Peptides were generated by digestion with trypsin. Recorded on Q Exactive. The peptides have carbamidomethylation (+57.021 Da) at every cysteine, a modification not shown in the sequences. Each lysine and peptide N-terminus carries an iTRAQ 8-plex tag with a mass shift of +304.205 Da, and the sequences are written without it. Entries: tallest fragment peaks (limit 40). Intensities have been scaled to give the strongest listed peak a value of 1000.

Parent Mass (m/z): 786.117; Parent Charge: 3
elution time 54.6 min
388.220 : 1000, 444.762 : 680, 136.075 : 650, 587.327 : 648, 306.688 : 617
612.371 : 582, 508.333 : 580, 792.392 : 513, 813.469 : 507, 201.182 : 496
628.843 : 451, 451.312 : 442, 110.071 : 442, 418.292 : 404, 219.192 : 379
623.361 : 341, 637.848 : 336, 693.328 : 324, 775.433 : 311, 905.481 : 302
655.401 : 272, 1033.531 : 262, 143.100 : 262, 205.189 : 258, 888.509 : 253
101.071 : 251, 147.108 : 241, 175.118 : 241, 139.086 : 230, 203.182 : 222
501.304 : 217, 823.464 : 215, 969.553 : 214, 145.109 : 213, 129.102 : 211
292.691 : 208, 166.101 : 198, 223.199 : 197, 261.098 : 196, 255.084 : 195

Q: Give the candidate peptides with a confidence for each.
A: IGHYILGDTLGVGTFGK (confidence 0.99)

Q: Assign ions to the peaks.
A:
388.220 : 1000 b4++, 444.762 : 680 b5++, 136.075 : 650 imm Y, 587.327 : 648 b8++, 306.688 : 617 b3++
612.371 : 582 b3, 508.333 : 580 y2, 792.392 : 513 ?, 813.469 : 507 y5, 201.182 : 496 ?
628.843 : 451 b9-H2O++, 451.312 : 442 y1, 110.071 : 442 imm H, 418.292 : 404 b1, 219.192 : 379 ?
623.361 : 341 ?, 637.848 : 336 b9++, 693.328 : 324 ?, 775.433 : 311 b4, 905.481 : 302 ?
655.401 : 272 y3, 1033.531 : 262 ?, 143.100 : 262 ?, 205.189 : 258 ?, 888.509 : 253 b5
101.071 : 251 ?, 147.108 : 241 ?, 175.118 : 241 ?, 139.086 : 230 ?, 203.182 : 222 ?
501.304 : 217 b6++, 823.464 : 215 ?, 969.553 : 214 y7, 145.109 : 213 ?, 129.102 : 211 ?
292.691 : 208 ?, 166.101 : 198 ?, 223.199 : 197 ?, 261.098 : 196 ?, 255.084 : 195 ?

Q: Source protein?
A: 5'-AMP-activated protein kinase catalytic subunit alpha-1 (A0A515J4H7), residues 14 to 30; the same sequence is also encoded elsewhere (other genes: 1).

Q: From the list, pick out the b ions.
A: b1, b3, b4, b5, b6, b8 and b9.

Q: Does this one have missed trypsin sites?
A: No missed sites.